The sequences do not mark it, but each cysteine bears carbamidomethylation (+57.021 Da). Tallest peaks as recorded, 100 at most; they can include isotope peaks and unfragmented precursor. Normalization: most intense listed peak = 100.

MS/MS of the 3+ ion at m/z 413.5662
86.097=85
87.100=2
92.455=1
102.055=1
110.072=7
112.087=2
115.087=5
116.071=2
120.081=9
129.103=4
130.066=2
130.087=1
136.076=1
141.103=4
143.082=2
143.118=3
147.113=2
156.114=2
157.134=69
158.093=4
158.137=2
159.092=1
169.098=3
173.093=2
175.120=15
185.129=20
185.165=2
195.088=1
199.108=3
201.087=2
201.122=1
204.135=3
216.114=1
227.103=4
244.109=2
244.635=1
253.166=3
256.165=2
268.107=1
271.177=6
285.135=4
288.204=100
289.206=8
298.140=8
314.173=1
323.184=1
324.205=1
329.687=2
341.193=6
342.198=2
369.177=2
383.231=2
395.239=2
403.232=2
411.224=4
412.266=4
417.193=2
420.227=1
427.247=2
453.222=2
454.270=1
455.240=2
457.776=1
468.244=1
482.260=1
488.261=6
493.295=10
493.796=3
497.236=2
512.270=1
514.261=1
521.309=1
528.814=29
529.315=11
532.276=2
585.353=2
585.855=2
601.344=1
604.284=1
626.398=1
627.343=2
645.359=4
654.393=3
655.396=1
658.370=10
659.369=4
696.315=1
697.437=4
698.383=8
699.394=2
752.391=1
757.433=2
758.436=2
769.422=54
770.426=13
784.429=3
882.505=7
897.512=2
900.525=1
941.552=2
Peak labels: 147.11 (y(1)); 204.14 (y(2)); 341.19 (y(3)); 488.26 (y(4)); 244.64 (y(4)^2); 601.34 (y(5)); 658.37 (y(6)); 329.69 (y(6)^2); 757.43 (y(7)); 941.55 (y(9)); 169.10 (b(2)); 298.14 (b(3)); 369.18 (b(4)); 482.26 (b(5)); 129.10 (y(1)-H2O); 130.09 (y(1)-NH3); 323.18 (y(3)-H2O); 427.25 (y(8)-NH3^2); 141.10 (a(2)); 314.17 (internal EAL); 411.22 (internal PEAL); 455.24 (internal GLFH); 86.10 (immonium L/I); 102.06 (immonium E); 110.07 (immonium H); 120.08 (immonium F); 87.10 (immonium L/I M+1); 342.20 (y(3) M+1); 659.37 (y(6) M+1); 758.44 (y(7) M+1)
Top hit: APEALVGLFHGK
Reliability: 0.99
Precursor error: -4.1 ppm
Share of listed intensity explained: 28%
Observed mass: 1237.677 Da
Probably co-isolated: ALAALRLEDLR, charge 3, m/z 414.25; its peaks: 175.12 (y(1)); 185.13 (b(2)); 256.17 (b(3)); 288.20 (y(2)); 403.23 (y(3)); 532.28 (y(4)); 645.36 (y(5))

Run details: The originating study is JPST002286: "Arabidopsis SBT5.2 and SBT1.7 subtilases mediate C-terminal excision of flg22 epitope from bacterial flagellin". Sample conditions: organism: Arabidopsis thaliana; strain: Columbia; material: submerged culture medium; genotype: wild type; medium: B5 liquid medium with 1% sucrose; extract: Lys-C/trypsin digest. For digestion, trypsin was used. Fragment spectra were generated by HCD and measured on Q Exactive.